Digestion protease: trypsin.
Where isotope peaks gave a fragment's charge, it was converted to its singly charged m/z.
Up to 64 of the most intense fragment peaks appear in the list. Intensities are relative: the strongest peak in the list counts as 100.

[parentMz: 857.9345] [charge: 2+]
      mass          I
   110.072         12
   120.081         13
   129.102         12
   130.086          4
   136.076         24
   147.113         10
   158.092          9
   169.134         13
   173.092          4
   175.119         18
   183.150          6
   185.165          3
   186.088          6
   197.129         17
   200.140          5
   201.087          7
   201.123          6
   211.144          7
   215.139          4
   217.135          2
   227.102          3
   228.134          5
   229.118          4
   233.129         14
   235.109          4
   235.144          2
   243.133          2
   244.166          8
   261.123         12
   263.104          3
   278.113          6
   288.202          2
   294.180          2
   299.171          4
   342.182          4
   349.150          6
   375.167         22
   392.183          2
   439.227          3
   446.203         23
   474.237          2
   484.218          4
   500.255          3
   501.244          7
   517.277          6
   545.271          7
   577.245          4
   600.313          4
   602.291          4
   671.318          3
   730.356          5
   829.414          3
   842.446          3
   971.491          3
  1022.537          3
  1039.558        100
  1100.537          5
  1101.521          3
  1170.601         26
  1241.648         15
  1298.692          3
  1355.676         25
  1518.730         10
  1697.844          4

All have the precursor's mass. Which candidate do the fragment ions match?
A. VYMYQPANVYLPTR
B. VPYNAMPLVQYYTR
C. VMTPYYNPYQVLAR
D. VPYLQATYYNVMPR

B
The b and y ions that match come to 1 for A, 13 for B, 1 for C and 4 for D.

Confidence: 0.99
Peak assignments:
* 1039.558 = y8
* 1170.601 = y9
* 1355.676 = y11
* 136.076 = immonium Y
* 446.203 = int PYNA
* 375.167 = int PYN
* 175.119 = y1
* 197.129 = b2
* 1241.648 = y10
* 233.129 = int PY-CO
* 169.134 = a2
* 261.123 = int PY
* 1518.730 = y12
* 158.092 = y1-NH3
* 211.144 = int PL
* 545.271 = b5
* 349.150 = int YNA
* 278.113 = int YN
* 183.150 = int PL-CO
* 186.088 = int NA
* 517.277 = a5
* 228.134 = int VQ
* 730.356 = y5
* 200.140 = int VQ-CO
* 602.291 = y4
* 577.245 = int PYNAM
* 342.182 = b3-H2O
* 829.414 = y6
* 1022.537 = y8-NH3
* 439.227 = y3
* 474.237 = b4